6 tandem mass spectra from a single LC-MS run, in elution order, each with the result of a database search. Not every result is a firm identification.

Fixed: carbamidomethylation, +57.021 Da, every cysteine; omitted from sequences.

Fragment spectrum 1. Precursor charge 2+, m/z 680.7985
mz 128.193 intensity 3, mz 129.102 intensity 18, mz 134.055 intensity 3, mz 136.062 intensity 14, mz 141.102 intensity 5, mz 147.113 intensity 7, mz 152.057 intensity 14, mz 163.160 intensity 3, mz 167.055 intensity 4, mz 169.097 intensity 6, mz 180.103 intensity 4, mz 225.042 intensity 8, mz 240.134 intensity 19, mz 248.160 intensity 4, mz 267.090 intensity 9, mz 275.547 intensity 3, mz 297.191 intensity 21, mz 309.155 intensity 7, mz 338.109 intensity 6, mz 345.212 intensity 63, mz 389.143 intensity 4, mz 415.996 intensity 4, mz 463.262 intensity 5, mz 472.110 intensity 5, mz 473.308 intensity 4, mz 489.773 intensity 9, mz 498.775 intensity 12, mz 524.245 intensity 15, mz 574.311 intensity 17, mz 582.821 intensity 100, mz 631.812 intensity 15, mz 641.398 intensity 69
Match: S[Phospho]VAS[Phospho]SQPAKPTK
Match confidence: 50%
Other candidates: S[Phospho]VASS[Phospho]QPAKPTK, 45%
Protein: Tight junction protein 1 (TJP1, Q07157) | Precursor neutral mass: 1359.582 Da
Fragment ions for the first candidate:
129.102,y_1-H2O
147.113,y_1
169.097,b_2-H3PO4
240.134,b_3-H3PO4
248.160,y_2
297.191,PAK internal
338.109,b_3
345.212,y_3
463.262,y_9-H3PO4 2+
473.308,y_4
498.775,y_10-H3PO4 2+
631.812,parent-H3PO4 2+
641.398,y_6

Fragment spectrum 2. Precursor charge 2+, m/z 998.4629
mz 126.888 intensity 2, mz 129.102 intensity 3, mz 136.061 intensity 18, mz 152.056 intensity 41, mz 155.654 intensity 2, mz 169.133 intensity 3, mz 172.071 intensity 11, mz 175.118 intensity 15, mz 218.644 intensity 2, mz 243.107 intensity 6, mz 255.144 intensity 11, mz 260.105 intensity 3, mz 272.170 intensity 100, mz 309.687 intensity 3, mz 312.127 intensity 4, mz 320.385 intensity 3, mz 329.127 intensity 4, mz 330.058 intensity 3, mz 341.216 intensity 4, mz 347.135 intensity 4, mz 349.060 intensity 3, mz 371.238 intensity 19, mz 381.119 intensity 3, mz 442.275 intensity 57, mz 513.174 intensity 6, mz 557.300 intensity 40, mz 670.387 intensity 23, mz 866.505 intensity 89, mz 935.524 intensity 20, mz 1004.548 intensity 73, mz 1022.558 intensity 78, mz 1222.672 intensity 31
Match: AGMSSNQSISS[Phospho]PVLDAVPR
Match confidence: 98%
Chemical formula: C79H135N24O32PS | Calculated monoisotopic mass: 1994.9133 Da | Protein: Serine/arginine repetitive matrix protein 2 (SRRM2, Q9UQ35) | Precursor neutral mass: 1994.911 Da
Fragment ions:
175.118,y_1
243.107,NQ internal
255.144,y_2-NH3
260.105,b_3
272.170,y_2
329.127,b_4-H2O
347.135,b_4
371.238,y_3
442.275,y_4
557.300,y_5
670.387,y_6
866.505,y_8
935.524,y_9-H3PO4
1022.558,y_10-H3PO4
1222.672,y_12-H3PO4

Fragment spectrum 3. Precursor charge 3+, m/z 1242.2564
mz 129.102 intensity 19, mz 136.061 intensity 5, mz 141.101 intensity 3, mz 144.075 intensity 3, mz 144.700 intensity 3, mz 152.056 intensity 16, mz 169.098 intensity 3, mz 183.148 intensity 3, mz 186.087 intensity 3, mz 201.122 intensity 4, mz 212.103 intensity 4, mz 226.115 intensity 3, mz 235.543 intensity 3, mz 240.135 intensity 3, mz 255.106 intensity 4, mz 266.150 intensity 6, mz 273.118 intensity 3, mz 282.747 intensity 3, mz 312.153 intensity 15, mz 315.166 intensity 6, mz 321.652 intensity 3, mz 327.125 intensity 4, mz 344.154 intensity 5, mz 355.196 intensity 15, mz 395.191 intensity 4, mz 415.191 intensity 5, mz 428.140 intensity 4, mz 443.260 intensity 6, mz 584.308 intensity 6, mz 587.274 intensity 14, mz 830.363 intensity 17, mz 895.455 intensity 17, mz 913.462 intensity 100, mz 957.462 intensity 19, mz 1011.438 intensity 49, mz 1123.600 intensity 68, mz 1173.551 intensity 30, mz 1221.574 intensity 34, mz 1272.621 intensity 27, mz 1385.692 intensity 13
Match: VGGTKPAGGDFGEVLNSAANASATTTEPLPEKTQES[Phospho]L
Match confidence: 85%
Other candidates: VGGTKPAGGDFGEVLNSAANASATTTEPLPEKT[Phospho]QESL, 5%
Chemical formula: C155H251N42O62P | Calculated monoisotopic mass: 3723.7517 Da | Protein: Tumor protein D52 (TPD52, P55327) | Precursor neutral mass: 3723.747 Da
Fragment ions for the first candidate:
129.102,a_2
141.101,PA-CO internal
169.098,PA internal
186.087,AN internal
201.122,y_2-H3PO4
255.106,NSA-H2O internal
273.118,NSA internal
315.166,b_4
344.154,NSAA internal
355.196,PEK internal
428.140,y_3
443.260,b_5
587.274,b_13 2+
913.462,y_8-H3PO4
957.462,b_21 2+
1011.438,y_8
1123.600,y_10-H3PO4
1173.551,b_13
1221.574,y_10
1272.621,b_14
1385.692,b_15

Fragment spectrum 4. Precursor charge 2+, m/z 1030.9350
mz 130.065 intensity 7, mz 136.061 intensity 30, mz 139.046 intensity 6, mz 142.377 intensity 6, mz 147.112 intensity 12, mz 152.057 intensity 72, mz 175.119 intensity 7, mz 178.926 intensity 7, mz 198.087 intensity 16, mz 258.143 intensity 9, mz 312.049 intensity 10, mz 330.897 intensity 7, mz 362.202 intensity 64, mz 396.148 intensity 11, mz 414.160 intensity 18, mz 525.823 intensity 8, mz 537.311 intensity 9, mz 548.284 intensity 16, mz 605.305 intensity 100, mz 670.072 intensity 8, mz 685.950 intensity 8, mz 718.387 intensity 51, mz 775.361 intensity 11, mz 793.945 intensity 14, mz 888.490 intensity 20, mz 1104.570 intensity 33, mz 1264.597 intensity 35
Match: DTQS[Phospho]PSTCSEGLLGWSQK
Match confidence: 95%
Chemical formula: C82H130N23O35PS | Calculated monoisotopic mass: 2059.8558 Da | Protein: 182 kDa tankyrase-1-binding protein (TNKS1BP1, Q9C0C2) | Precursor neutral mass: 2059.855 Da
Fragment ions:
147.112,y_1
258.143,y_2-NH3
362.202,y_3
414.160,b_4-H3PO4
548.284,y_4
605.305,y_5
718.387,y_6
775.361,y_14 2+
888.490,y_8
1104.570,y_10
1264.597,y_11

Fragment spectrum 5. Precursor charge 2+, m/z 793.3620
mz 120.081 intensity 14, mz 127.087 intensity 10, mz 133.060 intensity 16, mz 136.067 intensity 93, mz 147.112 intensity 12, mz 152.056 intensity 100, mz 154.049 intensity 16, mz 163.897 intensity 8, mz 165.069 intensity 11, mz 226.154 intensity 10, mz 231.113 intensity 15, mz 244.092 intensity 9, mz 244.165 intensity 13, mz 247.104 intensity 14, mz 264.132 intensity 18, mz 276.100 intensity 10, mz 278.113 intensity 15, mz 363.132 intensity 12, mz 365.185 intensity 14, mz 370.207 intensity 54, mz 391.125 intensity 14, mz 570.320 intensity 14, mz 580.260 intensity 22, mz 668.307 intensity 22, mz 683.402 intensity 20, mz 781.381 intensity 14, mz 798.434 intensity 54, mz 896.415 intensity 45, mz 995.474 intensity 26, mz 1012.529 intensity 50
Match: ISM[Oxidation]QDVDLSLGS[Phospho]PK
Match confidence: 99%
Chemical formula: C63H109N16O27PS | Calculated monoisotopic mass: 1584.7106 Da | Protein: Neuroblast differentiation-associated protein AHNAK (AHNAK, Q09666) | Precursor neutral mass: 1584.709 Da
Fragment ions:
147.112,y_1
226.154,y_2-H2O
244.092,QD internal
244.165,y_2
276.100,M[Oxidation]Q internal
363.132,SM[Oxidation]Q internal
370.207,y_4-H3PO4
391.125,M[Oxidation]QD internal
570.320,y_6-H3PO4
668.307,y_6
683.402,y_7-H3PO4
781.381,y_7
798.434,y_8-H3PO4
896.415,y_8
995.474,y_9
1012.529,y_10-H3PO4

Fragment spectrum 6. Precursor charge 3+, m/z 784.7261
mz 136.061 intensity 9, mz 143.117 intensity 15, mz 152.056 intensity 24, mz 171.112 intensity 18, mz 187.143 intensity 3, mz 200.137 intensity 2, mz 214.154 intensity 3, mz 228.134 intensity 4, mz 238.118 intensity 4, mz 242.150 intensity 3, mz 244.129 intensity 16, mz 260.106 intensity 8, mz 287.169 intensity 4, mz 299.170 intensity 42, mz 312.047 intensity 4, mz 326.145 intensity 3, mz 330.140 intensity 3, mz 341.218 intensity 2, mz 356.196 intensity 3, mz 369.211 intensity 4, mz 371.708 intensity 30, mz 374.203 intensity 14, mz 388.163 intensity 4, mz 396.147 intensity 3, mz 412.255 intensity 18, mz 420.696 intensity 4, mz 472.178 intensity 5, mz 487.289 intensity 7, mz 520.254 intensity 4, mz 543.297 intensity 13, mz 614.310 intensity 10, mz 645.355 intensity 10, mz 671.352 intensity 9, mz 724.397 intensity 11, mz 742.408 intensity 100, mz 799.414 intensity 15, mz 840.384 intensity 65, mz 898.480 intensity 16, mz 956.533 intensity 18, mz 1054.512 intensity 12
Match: AVQLMQQVASNGATLPSALSAS[Phospho]K
Match confidence: 80%
Other candidates: AVQLMQQVASNGATLPSALS[Phospho]ASK, 20%
Protein: BAR/IMD domain-containing adapter protein 2 (BAIAP2, Q9UQB8) | Precursor neutral mass: 2351.156 Da
Fragment ions for the first candidate:
143.117,a_2
171.112,b_2
200.137,VQ-CO internal
214.154,QL-CO internal
228.134,VQ internal
242.150,QL internal
260.106,MQ internal
287.169,y_3-H3PO4
299.170,b_3
330.140,ASNG internal
341.218,VQL internal
369.211,LPSA internal
371.708,y_8-H3PO4 2+
374.203,y_4-H3PO4
388.163,MQQ internal
412.255,b_4
420.696,y_8 2+
472.178,y_4
487.289,y_5-H3PO4
543.297,b_5
645.355,y_7-H3PO4
671.352,b_6
742.408,y_8-H3PO4
799.414,b_7
840.384,y_8
898.480,b_8
956.533,y_10-H3PO4
1054.512,y_10

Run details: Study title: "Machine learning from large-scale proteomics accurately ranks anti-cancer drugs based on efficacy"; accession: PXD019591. The biological source of the sample is Homo sapiens. Proteins were proteolysed with trypsin. The instrument in this experiment was Q Exactive Plus.